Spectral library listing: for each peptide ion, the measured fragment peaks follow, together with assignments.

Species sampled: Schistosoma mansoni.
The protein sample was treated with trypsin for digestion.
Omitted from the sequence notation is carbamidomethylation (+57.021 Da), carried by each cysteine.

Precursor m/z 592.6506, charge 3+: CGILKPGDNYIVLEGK
1. {129.103, 100} (y1-18)
2. {173.129, 70}
3. {136.076, 48} (imm Y)
4. {545.329, 44} (y5)
5. {1204.615, 39} (y11)
6. {355.069, 36}
7. {331.143, 33} (b3)
8. {204.135, 32} (y2)
9. {218.060, 30} (b2)
10. {658.414, 26} (y6)
11. {315.167, 24} (y3-18)
12. {285.010, 24}
13. {614.398, 24}
14. {242.187, 23} (int LK)
15. {143.118, 22}
16. {446.263, 22} (y4)
17. {694.279, 20}
18. {955.464, 20} (b9)
19. {215.140, 19}
20. {147.113, 19} (y1)
21. {831.345, 18}
22. {333.177, 16} (y3)
23. {201.123, 14}
24. {133.043, 14} (a1)
25. {198.744, 14}
26. {565.242, 13}
27. {127.050, 13}
28. {130.087, 12} (y1-17)
29. {693.335, 12}
30. {175.119, 11}
31. {239.096, 11}
32. {303.149, 11} (a3)
33. {299.062, 11}
34. {243.135, 11}
35. {814.374, 10}
36. {1602.159, 10}
37. {190.065, 10} (a2)
38. {213.160, 9} (int IV)
39. {1601.609, 8}
40. {276.167, 8}
41. {1026.602, 7}
42. {938.443, 6} (b9-17)
43. {384.152, 6} (int PGDN)
44. {547.216, 6} (int PGDNY)
45. {1065.579, 6}
46. {1107.565, 6} (y10)
47. {371.241, 6}
48. {413.204, 6}
49. {759.366, 6}
50. {399.224, 5} (int VLEG)
51. {185.165, 5} (int IV-28)
52. {572.321, 5} (b5)
53. {1673.717, 5}
54. {530.187, 5}
55. {400.513, 5}
56. {1475.601, 5}
57. {199.181, 5}
58. {660.299, 5} (int PGDNYI)
59. {697.288, 5}
60. {929.544, 5}
61. {1136.620, 5}
62. {397.209, 5}
63. {229.119, 4}
64. {1015.467, 4}
Est. probability: 0.99

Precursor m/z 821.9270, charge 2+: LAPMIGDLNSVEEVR
1. {1117.548, 100} (y10)
2. {1230.635, 62} (y11)
3. {229.100, 39} (int PM)
4. {945.499, 32} (y8)
5. {201.106, 30} (int PM-28)
6. {153.102, 21}
7. {1361.673, 17} (y12)
8. {832.415, 17} (y7)
9. {1060.528, 12} (y9)
10. {718.373, 8} (y6)
11. {1573.797, 8}
12. {175.119, 8} (y1)
13. {342.184, 7} (int PMI)
14. {514.233, 6} (int PMIGD)
15. {274.187, 6} (y2)
16. {1458.719, 5} (y13)
17. {282.181, 5} (b3)
18. {403.230, 5} (y3)
19. {532.272, 4} (y4)
20. {129.102, 4}
21. {265.118, 4}
22. {120.081, 4}
23. {413.223, 3} (b4)
24. {157.134, 3} (a2)
25. {1100.519, 3} (y10-17)
26. {247.108, 3}
27. {136.076, 3}
28. {217.137, 3}
29. {185.129, 3} (b2)
30. {317.176, 3}
31. {733.367, 3}
32. {286.140, 2} (int IGD)
33. {864.407, 2}
34. {631.341, 2} (y5)
35. {147.113, 2}
36. {390.214, 2}
37. {314.190, 2}
38. {1240.645, 2}
39. {498.312, 2}
40. {201.123, 1}
41. {385.224, 1} (y3-18)
42. {275.103, 1}
43. {1303.217, 1}
44. {659.312, 1}
45. {337.224, 1}
46. {1099.546, 1} (y10-18)
47. {257.124, 1}
48. {399.206, 1} (int PMIG)
49. {732.366, 1}
50. {902.412, 1}
51. {240.097, 1}
52. {393.459, 1}
53. {977.503, 1}
54. {815.380, 1}
55. {329.140, 1}
56. {468.228, 1}
Est. probability: 0.99

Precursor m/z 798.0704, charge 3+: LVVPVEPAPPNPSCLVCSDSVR
1. {723.310, 100} (y6)
2. {822.376, 72} (y7)
3. {935.458, 54} (y8)
4. {213.160, 51} (b2)
5. {1280.580, 48} (y11 13C)
6. {1588.664, 45}
7. {1279.567, 43} (y11)
8. {326.171, 42} (int PVE)
9. {173.128, 42}
10. {309.155, 35} (int PPN)
11. {1587.725, 35} (y14)
12. {1182.526, 35} (y10)
13. {1095.491, 31} (y9)
14. {494.262, 30} (int PVEPA)
15. {361.219, 25} (y3)
16. {802.409, 25}
17. {185.165, 25} (a2)
18. {197.129, 25} (int VP)
19. {563.280, 23} (y5)
20. {175.119, 23} (y1)
21. {169.132, 20} (int VP-28)
22. {201.124, 20}
23. {340.162, 19}
24. {1588.424, 17}
25. {212.103, 12} (int PN)
26. {397.172, 11}
27. {896.430, 11}
28. {397.138, 10}
29. {637.391, 10} (b6)
30. {1490.656, 10}
31. {997.478, 9}
32. {466.268, 8}
33. {806.256, 8}
34. {616.321, 8}
35. {1114.630, 8}
36. {269.124, 8}
37. {2275.023, 8}
38. {423.225, 8} (int PVEP)
39. {1825.714, 7}
40. {805.481, 7} (b8)
41. {538.324, 7}
42. {773.409, 7}
43. {823.941, 7}
44. {589.206, 6}
45. {953.489, 6}
46. {826.863, 6}
47. {1283.627, 6}
48. {1097.489, 6}
49. {341.193, 6}
50. {1128.490, 6}
51. {345.123, 5} (int PSC)
52. {327.112, 5} (int PSC-18)
53. {439.256, 5}
54. {706.281, 5} (y6-17)
55. {640.798, 5}
56. {738.382, 4}
57. {530.333, 4}
58. {510.265, 4}
59. {459.142, 4}
60. {226.119, 4}
61. {493.241, 4} (int PPNPS)
62. {476.248, 4} (y4)
63. {236.103, 4}
64. {345.306, 4}
Est. probability: 0.99